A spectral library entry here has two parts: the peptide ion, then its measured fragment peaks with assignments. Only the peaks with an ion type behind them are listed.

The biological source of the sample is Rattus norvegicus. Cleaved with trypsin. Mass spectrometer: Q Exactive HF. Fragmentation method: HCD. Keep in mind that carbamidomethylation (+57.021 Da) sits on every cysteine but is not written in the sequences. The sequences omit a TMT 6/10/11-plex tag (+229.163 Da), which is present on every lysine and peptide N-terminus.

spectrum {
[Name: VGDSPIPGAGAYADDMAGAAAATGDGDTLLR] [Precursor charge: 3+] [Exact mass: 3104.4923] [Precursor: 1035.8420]
m/e	RelativeIntensity	annotation
104.053	2	immonium M
136.076	6	immonium Y
155.082	1	internal PG
175.119	8	y1
200.103	2	internal AGA
226.119	3	internal PGA
235.108	1	internal AY
271.139	2	internal AGAA
283.140	6	internal PGAG
288.203	4	y2
302.099	1	internal ADD
329.238	2	b1
350.135	1	internal YAD
354.177	8	internal PGAGA
401.287	2	y3
433.139	1	internal ADDM
465.162	4	internal YADD
501.287	12	b3
502.340	11	y4
517.242	6	internal PGAGAY
588.323	5	b4
617.365	1	y5
667.361	1	b5-H2O
674.384	15	y6
770.462	13	a6
780.450	2	b6-H2O
789.411	4	y7
798.457	100	b6
846.432	19	y8
947.480	18	y9
952.531	3	b8
1000.502	3	y10-H2O
1018.517	20	y10
1023.569	10	b9
1071.542	2	y11-H2O
1080.589	3	b10
1089.554	20	y11
1142.583	2	y12-H2O
1151.627	11	b11
1154.527	1	y25++
1160.593	15	y12
1231.626	4	y13
1270.637	2	y14-H2O
1288.651	15	y14
1314.691	5	b12
1359.685	6	y15
1385.721	2	b13
1490.736	1	y16
1500.746	1	b14
1615.779	2	b15
1720.791	1	y18
1746.834	1	b16
}
Est. probability: 0.99

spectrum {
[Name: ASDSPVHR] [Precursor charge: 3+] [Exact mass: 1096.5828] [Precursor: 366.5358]
m/e	RelativeIntensity	annotation
110.072	53	immonium H
112.087	6	immonium R-NH3
156.593	5	y2++
158.092	7	y1-NH3
175.119	46	y1
230.171	100	intact tag
254.653	27	y4++
273.213	6	a1
295.152	5	y2-NH3
301.209	14	b1
312.178	48	y2
334.187	5	internal PVH
370.230	6	b2-H2O
388.239	13	b2
394.224	5	y3-NH3
411.247	33	y3
503.267	81	b3
508.300	33	y4
562.302	6	a4
572.289	11	b4-H2O
590.300	41	b4
595.328	4	y5
}
Est. probability: 0.99